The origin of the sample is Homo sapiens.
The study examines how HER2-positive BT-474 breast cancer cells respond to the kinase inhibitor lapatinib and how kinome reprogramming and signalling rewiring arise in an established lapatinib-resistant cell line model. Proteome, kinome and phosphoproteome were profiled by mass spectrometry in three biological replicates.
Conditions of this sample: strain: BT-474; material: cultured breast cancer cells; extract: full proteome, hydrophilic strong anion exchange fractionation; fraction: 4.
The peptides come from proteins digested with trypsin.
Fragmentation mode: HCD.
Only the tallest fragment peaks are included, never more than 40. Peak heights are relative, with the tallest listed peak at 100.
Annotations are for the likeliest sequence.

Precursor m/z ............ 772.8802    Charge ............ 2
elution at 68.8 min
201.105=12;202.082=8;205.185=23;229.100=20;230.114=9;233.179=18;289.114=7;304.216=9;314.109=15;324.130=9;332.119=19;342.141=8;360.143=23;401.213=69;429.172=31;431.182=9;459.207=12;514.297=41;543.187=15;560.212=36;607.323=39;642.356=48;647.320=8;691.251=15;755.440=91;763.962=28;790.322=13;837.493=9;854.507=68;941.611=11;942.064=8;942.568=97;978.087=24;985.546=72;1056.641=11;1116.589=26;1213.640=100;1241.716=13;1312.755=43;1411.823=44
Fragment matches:
y3 401.213
y4 514.297
y5 642.356
y6 755.440
y7 854.507
y8 985.546
y9 1116.589
y10 1213.640
y10²⁺ 607.323
b3 332.119
b4 429.172
b5 560.212
b6 691.251
b7 790.322
b3-H2O 314.109
b5-NH3 543.187
internal PM-CO 201.105
internal SN 202.082
internal PM 229.100
internal PMM 360.143
internal PMMV 459.207
Leading candidate: (carb)-SSNPMMVLQLPER
Match probability: 0.99
Modified residues: carbamylation on the N-terminus | Molecular formula: C64H109N19O21S2 | Error: -1.8 ppm | Intensity explained: 66% | Bonds covered: 8 of 12 | Species: Homo sapiens | Neutral mass: 1543.746 Da | Order not shown by the fragments: S1-N3, P11-R13